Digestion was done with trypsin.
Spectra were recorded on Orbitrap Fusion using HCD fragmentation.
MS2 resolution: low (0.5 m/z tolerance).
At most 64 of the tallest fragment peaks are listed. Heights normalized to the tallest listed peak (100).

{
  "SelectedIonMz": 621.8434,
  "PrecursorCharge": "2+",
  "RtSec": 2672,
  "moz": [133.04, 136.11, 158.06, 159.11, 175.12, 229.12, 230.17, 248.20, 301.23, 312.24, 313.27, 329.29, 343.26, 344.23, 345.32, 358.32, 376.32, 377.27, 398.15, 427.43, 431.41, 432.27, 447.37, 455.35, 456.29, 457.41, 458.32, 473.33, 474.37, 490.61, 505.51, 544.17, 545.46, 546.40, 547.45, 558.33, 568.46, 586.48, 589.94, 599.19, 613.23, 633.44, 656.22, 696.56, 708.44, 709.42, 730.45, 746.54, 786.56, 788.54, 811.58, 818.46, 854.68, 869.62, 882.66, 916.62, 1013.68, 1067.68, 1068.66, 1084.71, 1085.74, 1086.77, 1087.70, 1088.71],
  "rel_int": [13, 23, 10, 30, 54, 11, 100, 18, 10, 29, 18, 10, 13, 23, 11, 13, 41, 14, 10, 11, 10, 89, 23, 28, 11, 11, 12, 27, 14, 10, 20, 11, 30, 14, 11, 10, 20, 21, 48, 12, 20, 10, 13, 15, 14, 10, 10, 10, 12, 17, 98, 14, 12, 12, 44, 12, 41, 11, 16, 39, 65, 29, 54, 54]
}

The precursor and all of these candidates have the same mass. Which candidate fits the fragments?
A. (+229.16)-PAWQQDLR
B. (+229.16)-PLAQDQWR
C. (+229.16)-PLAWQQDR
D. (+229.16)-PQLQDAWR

The answer is D. Counting the matched b and y ions gives 5 for A, 5 for B, 5 for C and 12 for D.

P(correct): 99%
Peak assignments: 159.11 = imm W | 175.12 = y1 | 343.26 = y2-H2O | 344.23 = y2-NH3 | 427.43 = a2 | 432.27 = y3 | 455.35 = b2 | 456.29 = b2 isotope | 568.46 = b3 | 696.56 = b4 | 788.54 = y6 | 811.58 = b5 | 882.66 = b6 | 916.62 = y7 | 1068.66 = b7